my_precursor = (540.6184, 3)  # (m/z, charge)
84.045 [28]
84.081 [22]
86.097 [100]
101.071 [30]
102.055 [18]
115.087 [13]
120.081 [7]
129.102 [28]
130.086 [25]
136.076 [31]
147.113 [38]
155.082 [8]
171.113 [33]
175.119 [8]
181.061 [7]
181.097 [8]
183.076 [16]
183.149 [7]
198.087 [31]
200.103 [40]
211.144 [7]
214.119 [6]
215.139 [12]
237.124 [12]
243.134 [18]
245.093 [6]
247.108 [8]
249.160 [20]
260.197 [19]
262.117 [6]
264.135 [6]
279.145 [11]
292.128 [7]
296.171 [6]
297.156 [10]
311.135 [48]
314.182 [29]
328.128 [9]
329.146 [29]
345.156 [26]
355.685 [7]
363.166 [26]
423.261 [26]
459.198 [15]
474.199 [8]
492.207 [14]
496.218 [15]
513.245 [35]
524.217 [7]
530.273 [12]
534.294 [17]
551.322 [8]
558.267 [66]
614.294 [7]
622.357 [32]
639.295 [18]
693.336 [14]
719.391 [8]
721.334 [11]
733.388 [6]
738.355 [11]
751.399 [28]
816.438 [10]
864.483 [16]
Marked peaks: y1 +K (147.113), y2 +I (260.197), y3 +Y (423.261), y4 +Q (551.322), y5 +A (622.357), y6 +E (751.399), y7 +L (864.483), b2 +VN (214.119), b3 +M (345.156), b5 +VN (558.267), y1-H2O (129.102), y1-NH3 (130.086), y4-NH3 (534.294), y6-H2O (733.388), b7-H2O (738.355), a5 (530.273), internal EAQ-H2O (311.135), internal EAQ (329.146), internal AQY (363.166), internal EAQY (492.207), imm(E-H2O) (84.045), imm(K-NH3) (84.081), imm(L/I) (86.097), imm(Q) (101.071), imm(E) (102.055), imm(Y) (136.076)
Top candidate: VNMVNPTLEAQYIK, 75%
Neutral mass: 1618.833 Da

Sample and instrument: organism=Mus musculus. The study asks whether intra-articular senolytic treatment (UBX0101, a p53/MDM2 interaction inhibitor) changes oxidative post-translational modifications (advanced glycation and lipoxidation end products) and protein abundance in knee joint cartilage of young and aged mice with surgically induced osteoarthritis. Young (10 week) and aged (19 month) male mice received anterior cruciate ligament transection and then vehicle or UBX0101 injections, and cartilage proteins were analysed by label-free proteomics. The sample: strain: C57BL/6; material: knee joint cartilage; health: osteoarthritis (anterior cruciate ligament transection). The enzyme used for digestion was trypsin. Data were collected on Q Exactive HF.